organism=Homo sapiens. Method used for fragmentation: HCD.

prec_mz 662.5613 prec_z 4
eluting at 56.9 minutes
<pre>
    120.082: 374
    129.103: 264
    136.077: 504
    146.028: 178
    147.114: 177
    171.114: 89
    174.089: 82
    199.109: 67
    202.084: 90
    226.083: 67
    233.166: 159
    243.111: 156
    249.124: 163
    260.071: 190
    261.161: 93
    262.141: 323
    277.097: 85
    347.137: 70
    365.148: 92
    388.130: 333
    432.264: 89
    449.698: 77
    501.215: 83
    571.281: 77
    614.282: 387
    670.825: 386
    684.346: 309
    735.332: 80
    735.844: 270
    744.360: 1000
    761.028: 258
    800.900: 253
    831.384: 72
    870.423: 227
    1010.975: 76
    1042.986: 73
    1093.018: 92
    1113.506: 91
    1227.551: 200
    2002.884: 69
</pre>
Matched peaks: 432.264 y4; 684.346 y6; 870.423 y7; 1113.506 y9; 1227.551 y10; 614.282 y10++; 670.825 y11++; 744.360 y12++; 800.900 y13++; 735.844 y12-NH3++; 171.114 int(AV); 233.166 int(IF-CO); 261.161 int(IF); 120.082 imm. F
Candidate: (+43.01)-QPEVFC(+57.02)N(+0.98)QIFINNEWHDAVSR (very low, 35%); alternatively (+43.01)-Q(+0.98)PEVFC(+57.02)NQIFINNEWHDAVSR (very low, 30%); alternatively (+43.01)-QPEVFC(+57.02)NQ(+0.98)IFINNEWHDAVSR (very low, 25%)
Species: Homo sapiens | Neutral mass: 2646.216 Da